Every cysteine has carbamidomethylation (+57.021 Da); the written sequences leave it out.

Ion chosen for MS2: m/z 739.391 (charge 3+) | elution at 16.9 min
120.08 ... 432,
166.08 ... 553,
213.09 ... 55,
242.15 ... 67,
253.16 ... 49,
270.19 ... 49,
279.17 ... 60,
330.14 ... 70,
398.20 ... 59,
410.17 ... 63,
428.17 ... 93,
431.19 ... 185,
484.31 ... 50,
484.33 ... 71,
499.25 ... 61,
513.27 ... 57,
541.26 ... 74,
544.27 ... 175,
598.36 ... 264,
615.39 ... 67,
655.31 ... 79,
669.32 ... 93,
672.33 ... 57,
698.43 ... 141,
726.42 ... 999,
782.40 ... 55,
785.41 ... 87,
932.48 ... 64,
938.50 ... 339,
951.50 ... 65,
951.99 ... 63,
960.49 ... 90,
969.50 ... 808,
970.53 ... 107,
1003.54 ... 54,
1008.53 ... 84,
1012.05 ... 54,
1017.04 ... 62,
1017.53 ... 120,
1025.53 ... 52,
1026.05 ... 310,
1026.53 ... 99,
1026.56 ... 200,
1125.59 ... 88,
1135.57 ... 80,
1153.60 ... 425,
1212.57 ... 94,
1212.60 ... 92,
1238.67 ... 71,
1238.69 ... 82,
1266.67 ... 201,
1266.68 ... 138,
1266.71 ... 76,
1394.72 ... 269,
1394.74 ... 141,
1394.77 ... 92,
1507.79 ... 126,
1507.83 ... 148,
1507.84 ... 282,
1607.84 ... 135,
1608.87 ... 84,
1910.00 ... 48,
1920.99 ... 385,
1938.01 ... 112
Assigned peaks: {"immonium F": 120.08, "y1+": 166.08, "int. PD": 213.09, "int. QL": 242.15, "b2-NH3+": 253.16, "b2+": 270.19, "y2+": 279.17, "int. QPDS": 428.17, "b4+": 484.33, "b9++": 513.27, "int. PDSQL": 541.26, "b5+": 598.36, "int. PDSQLQ": 669.32, "a6+": 698.43, "b6+": 726.42, "y9-H2O+": 932.48, "b8+": 938.50, "b18-H2O++": 960.49, "b18++": 969.50, "b19-H2O++": 1017.04, "b19-NH3++": 1017.53, "b9+": 1025.53, "b19++": 1026.05, "b10-H2O+": 1135.57, "b10+": 1153.60, "a11+": 1238.69, "b11+": 1266.68, "b12+": 1394.74, "b13+": 1507.83, "b14+": 1608.87, "a18+": 1910.00, "b18-NH3+": 1920.99, "b18+": 1938.01}
Suggested sequence: LRTLNQPDSQLQLTTGNGLF [99%]
Modified residues: none | Explained intensity: 67% | Bonds covered: 13 of 19 | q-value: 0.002

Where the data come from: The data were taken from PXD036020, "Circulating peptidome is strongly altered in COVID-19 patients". Sample origin: Homo sapiens. Recorded for this sample: material: citrate plasma; extract: peptides (anion exchange enrichment, C18 SPE); clinical group: SARS-CoV-2 negative control. The peptides under study were measured in the absence of a protease digestion step. Instrument: Q Exactive Plus.